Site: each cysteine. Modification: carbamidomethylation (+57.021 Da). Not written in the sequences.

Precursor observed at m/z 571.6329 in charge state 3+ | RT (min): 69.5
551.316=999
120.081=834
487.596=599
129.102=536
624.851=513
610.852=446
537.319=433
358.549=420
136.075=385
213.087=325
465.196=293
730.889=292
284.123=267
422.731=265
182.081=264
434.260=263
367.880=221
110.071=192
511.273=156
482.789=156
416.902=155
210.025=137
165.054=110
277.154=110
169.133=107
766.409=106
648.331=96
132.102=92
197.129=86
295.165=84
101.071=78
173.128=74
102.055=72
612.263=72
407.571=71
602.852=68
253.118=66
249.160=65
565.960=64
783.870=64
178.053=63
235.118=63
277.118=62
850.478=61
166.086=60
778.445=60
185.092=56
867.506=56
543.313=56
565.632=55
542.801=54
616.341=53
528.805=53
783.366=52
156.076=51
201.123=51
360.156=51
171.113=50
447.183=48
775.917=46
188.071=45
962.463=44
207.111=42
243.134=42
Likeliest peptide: RRAIELQPHFPDAY
How sure: 90%
Mods: none; Formula: C78H117N23O21; Precursor mass error: -1.5 ppm; Intensity explained: 52%; Bonds covered: 6 of 13; Protein match: UDP-N-acetylglucosamine--peptide N-acetylglucosaminyltransferase 110 kDa subunit (OGT, O15294); Residues: 283-296
Peak assignments: 101.07 = immonium Q; 102.06 = immonium E; 110.07 = immonium H; 120.08 = immonium F; 136.08 = immonium Y; 182.08 = y1; 185.09 = PD-CO internal; 213.09 = PD internal; 235.12 = PH internal; 243.13 = IE internal; 253.12 = y2; 284.12 = PDA internal; 360.16 = FPD internal; 434.26 = b7^2; 447.18 = y4-H2O; 465.20 = y4; 482.79 = b8^2; 542.80 = b9-NH3^2; 551.32 = b9^2; 565.63 = prec-H2O^3; 565.96 = prec-NH3^3; 612.26 = y5; 616.34 = b10-NH3^2; 624.85 = b10^2; 730.89 = b12^2; 766.41 = b13^2; 867.51 = b7

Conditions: Organism of origin: Homo sapiens. Recorded for this sample: material: prefrontal cortex, sarkosyl-insoluble filament extract; clinical group: FTLD-TDP type C; extract: sarkosyl-insoluble, chymotrypsin digest; fraction: 4. Proteolytic enzyme: chymotrypsin. The mass spectrometer used was Q Exactive Plus, with HCD as the fragmentation method.